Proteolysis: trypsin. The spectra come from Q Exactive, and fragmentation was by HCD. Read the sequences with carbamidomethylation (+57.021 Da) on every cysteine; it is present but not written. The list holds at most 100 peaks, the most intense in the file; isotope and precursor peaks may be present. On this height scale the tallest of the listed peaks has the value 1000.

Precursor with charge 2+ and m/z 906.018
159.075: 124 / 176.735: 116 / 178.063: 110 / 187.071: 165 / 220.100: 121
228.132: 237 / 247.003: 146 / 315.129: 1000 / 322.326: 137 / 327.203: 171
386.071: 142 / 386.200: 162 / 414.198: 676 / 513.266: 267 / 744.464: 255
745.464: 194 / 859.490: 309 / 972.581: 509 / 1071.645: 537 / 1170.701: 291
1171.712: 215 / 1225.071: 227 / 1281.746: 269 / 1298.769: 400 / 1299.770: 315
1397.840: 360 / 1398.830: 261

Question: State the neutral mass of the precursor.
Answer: Multiplying (m/z − 1.00728) by 2 gives a neutral mass of 1810.021 Da.

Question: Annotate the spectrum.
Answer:
b3	315.129
b4	414.198
y10	1071.645
y9	972.581
y12	1298.769
y13	1397.840
y12 13C	1299.770
y8	859.490
y11	1170.701
y12-NH3	1281.746
b5	513.266
y7	744.464
y11 13C	1171.712
y7 13C	745.464
QVV internal	327.203
b2	187.071
a4	386.200
a2	159.075

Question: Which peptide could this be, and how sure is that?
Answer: DAQVVQVVLDGLSNILK (confidence 0.99)

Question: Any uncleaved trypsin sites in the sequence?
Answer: The peptide contains none.